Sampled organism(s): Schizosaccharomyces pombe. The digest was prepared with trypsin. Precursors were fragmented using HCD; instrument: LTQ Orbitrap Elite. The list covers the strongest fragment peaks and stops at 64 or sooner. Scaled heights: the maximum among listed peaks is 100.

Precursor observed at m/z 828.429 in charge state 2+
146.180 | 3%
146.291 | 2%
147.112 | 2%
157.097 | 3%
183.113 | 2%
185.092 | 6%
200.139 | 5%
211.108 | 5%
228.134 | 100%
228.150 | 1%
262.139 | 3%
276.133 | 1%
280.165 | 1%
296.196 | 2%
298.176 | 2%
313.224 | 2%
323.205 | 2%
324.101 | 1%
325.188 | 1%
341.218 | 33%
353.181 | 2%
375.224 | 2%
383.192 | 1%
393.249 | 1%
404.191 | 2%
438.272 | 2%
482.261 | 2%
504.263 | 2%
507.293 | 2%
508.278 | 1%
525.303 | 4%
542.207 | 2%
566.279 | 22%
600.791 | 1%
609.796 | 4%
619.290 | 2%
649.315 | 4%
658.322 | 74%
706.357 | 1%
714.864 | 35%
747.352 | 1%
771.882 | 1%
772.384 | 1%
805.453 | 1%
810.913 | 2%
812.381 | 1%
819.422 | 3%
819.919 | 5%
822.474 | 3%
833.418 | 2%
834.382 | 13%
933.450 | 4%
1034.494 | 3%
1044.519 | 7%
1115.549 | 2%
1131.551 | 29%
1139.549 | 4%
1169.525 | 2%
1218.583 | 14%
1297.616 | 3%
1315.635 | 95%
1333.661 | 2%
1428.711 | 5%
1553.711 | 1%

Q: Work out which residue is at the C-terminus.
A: Lysine, symbol K.

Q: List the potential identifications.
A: LNLPSPTVSQDELDK
Match probability: 99%
Other possibilities: none

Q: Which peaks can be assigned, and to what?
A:
- y1, 147.112
- int(PS-CO), 157.097
- int(PS), 185.092
- a2, 200.139
- b2-NH3, 211.108
- b2, 228.134
- y2, 262.139
- int(LPS-H2O), 280.165
- int(LPS), 298.176
- a3, 313.224
- b3-H2O, 323.205
- int(NLP), 325.188
- b3, 341.218
- y3, 375.224
- int(PSPT), 383.192
- b4, 438.272
- int(PSPTV), 482.261
- y4, 504.263
- b5-H2O, 507.293
- b5-NH3, 508.278
- b5, 525.303
- y10++, 566.279
- y11-H2O++, 600.791
- y11++, 609.796
- y5, 619.290
- y12-H2O++, 649.315
- y12++, 658.322
- y13-NH3++, 706.357
- y13++, 714.864
- y6, 747.352
- y14++, 771.882
- y14++ iso1, 772.384
- precursor-H2O++, 819.422
- precursor-NH3++, 819.919
- b8, 822.474
- y7, 834.382
- y8, 933.450
- y9, 1034.494
- y10, 1131.551
- y11, 1218.583
- y12-H2O, 1297.616
- y12, 1315.635
- y13, 1428.711

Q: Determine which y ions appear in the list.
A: y1, y2, y3, y4, y5, y6, y7, y8, y9, y10, y11, y12, y13 and y14.

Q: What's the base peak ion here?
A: m/z: 228.134 | Ion: b2 | Description: the first 2 residues (LN), charge 1+

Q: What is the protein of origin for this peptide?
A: Pre-mRNA-splicing factor cdc5 (cdc5, P39964), residues 312 to 326.

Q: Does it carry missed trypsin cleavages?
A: None present.